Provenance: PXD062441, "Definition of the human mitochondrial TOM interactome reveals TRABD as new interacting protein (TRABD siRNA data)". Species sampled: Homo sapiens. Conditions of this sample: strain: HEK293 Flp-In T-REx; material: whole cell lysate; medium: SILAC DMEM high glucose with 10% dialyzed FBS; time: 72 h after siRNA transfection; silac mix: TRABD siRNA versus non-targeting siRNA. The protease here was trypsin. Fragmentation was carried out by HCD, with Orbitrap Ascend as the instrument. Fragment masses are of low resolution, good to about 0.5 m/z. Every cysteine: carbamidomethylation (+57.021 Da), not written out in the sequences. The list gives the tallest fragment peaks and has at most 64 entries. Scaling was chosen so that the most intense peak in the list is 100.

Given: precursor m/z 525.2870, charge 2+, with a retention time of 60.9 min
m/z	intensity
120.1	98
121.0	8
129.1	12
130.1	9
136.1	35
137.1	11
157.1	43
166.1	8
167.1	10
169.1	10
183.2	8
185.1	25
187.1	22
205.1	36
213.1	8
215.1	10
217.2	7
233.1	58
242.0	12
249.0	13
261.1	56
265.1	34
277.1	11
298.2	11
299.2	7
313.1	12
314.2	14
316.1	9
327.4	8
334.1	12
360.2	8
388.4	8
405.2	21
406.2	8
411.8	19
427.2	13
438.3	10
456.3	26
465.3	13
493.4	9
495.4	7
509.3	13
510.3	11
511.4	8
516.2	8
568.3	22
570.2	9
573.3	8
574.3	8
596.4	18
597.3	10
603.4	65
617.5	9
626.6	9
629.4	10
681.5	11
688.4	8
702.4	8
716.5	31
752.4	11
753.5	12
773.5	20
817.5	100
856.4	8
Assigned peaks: 817.5 y7 | 120.1 imm F | 603.4 y5 | 233.1 b2 | 205.1 a2 | 716.5 y6 | 456.3 y4 | 185.1 y1 | 334.1 b3 | 752.4 b7 | 298.2 y2 | 215.1 b2-H2O | 438.3 y4-H2O | 167.1 y1-H2O | 316.1 b3-H2O | 516.2 precursor-H2O^2+
Top hit: TMTLFSALR(+10)
How sure: near certain
Modifications: a heavy SILAC label on R9
Chemical formula: C40[13C]6H78N8[15N]4O13S
Calculated mass: 1048.5615 Da
Bonds covered: 6 of 8
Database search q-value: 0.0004
Protein match: Cytoplasmic dynein 1 heavy chain 1 (DYNC1H1, Q14204)
Protein positions: 2602-2610
Taxon: Homo sapiens
Observed mass: 1048.559 Da